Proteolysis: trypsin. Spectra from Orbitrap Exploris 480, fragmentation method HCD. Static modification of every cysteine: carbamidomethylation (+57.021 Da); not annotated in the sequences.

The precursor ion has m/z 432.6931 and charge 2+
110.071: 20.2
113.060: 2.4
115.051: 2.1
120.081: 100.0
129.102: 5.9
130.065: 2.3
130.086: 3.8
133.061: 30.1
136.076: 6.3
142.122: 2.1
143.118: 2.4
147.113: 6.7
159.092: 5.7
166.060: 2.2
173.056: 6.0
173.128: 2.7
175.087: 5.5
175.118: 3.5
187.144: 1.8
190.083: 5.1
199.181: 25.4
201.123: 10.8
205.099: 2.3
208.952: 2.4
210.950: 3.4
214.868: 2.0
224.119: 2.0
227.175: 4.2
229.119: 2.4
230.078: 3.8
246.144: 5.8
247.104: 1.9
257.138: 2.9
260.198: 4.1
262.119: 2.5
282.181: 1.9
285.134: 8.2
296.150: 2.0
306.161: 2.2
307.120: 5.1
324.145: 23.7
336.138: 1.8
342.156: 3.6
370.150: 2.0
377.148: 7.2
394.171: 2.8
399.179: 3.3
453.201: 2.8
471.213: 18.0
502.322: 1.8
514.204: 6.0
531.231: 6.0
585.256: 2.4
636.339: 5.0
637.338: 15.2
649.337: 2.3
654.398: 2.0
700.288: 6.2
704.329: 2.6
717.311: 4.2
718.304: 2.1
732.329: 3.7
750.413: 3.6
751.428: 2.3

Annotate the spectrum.
110.071 Imm-H, 115.051 y1-H2O, 120.081 Imm-F, 133.061 y1, 159.092 Imm-W, 173.056 y2-NH3, 190.083 y2, 205.099 int. FG, 230.078 y3-NH3, 247.104 y3, 257.138 int. HF-CO, 262.119 int. FGG, 285.134 int. HF, 296.150 int. WH-CO, 306.161 a2, 324.145 int. WH, 342.156 int. HFG, 377.148 y4-NH3, 394.171 y4, 399.179 int. HFGG, 453.201 b3-H2O, 471.213 b3, 514.204 y5-NH3, 531.231 y5, 700.288 y6-NH3, 704.329 a6, 717.311 y6, 732.329 b6

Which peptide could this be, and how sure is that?
FWHFGGN - very high

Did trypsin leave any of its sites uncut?
No missed sites.